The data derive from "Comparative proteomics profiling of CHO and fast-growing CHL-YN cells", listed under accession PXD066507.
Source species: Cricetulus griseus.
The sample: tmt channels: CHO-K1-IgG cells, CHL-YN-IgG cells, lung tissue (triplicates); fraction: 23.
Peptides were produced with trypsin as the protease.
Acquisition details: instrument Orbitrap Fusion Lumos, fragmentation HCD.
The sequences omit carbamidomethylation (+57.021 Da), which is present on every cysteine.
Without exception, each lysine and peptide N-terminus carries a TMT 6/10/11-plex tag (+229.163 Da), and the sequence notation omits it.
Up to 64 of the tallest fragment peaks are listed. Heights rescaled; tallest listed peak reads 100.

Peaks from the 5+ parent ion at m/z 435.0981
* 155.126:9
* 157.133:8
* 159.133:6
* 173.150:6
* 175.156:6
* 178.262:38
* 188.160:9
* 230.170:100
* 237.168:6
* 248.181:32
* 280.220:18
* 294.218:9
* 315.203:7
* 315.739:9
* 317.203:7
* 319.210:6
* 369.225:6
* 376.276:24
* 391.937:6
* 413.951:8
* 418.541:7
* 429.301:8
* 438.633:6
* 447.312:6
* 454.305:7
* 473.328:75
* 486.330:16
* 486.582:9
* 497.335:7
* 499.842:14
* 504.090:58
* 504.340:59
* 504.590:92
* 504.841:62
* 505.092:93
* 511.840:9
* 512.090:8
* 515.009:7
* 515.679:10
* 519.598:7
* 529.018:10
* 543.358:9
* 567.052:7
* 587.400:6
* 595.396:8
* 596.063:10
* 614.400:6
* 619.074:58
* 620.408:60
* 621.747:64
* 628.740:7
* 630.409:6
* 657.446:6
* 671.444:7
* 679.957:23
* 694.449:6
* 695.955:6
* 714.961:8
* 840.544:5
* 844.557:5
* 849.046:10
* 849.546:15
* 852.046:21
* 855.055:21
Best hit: KAAKSPAKPK, probable
Modifications: only the fixed ones
Elemental formula: C86[13C]20H184N19[15N]5O22
Matched intensity: 22%
Bonds covered: 6 of 9
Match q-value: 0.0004
Measured neutral mass: 2170.454 Da
Order not fixed by the main ion series: A2-K4, P6-A7
Labelled peaks: y1 at 376.276, y2 at 473.328, y2(2+) at 237.168, y5(2+) at 499.842, y6(2+) at 543.358, y9(3+) at 529.018, b1(2+) at 294.218, b5(2+) at 587.400, b5(3+) at 391.937, b7(2+) at 671.444, b8(3+) at 567.052, whole tag at 230.170